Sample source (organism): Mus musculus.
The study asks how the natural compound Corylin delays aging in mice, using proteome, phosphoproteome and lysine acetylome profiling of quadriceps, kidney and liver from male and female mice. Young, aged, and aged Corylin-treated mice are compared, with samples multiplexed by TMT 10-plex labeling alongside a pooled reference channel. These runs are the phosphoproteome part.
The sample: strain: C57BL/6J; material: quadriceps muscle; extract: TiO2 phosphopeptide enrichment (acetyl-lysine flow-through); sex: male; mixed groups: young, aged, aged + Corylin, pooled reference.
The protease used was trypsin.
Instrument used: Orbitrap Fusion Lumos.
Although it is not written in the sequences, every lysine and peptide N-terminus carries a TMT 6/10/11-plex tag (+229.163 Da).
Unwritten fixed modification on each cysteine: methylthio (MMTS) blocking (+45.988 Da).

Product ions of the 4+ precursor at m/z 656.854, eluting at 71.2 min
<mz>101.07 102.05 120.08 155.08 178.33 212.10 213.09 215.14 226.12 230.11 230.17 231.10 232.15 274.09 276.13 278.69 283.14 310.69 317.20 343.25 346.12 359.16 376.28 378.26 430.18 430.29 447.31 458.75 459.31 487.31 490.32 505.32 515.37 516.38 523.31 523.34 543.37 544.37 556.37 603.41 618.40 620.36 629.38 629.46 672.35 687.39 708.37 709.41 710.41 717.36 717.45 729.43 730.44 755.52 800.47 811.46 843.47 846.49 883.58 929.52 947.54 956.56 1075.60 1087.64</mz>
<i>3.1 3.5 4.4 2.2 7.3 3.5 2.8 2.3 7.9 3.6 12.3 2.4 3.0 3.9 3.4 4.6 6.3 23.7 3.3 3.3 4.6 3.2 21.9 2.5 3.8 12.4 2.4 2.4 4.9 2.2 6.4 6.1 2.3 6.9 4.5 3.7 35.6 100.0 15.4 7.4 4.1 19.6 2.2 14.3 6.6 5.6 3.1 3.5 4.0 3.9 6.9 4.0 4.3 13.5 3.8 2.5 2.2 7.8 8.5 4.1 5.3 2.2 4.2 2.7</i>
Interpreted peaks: 376.28 (y1), 523.31 (y2), 620.36 (y3), 310.69 (y3 2+), 343.25 (b1), 490.32 (b2), 603.41 (b3), 717.45 (b4), 846.49 (b5), 947.54 (b6), 1075.60 (b7), 459.31 (y2-CH4SO), 556.37 (y3-CH4SO), 278.69 (y3-CH4SO 2+), 346.12 (int TED), 359.16 (int ETQ), 101.07 (immonium Q), 102.05 (immonium E), 120.08 (immonium F), 230.17 (intact tag)
Peptide call: LFLNETQTQEITEDIPM[Oxidation]K
Reliability: very high, 99%
Modifications: oxidation on M17; Chemical formula: C110[13C]8H192N24[15N]2O38S; Intensity explained: 34%; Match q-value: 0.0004; From protein: Isoleucine--tRNA ligase, cytoplasmic (Iars1, Q8BU30); Neutral mass: 2623.387 Da; Residues whose order the peaks leave open: T8-I15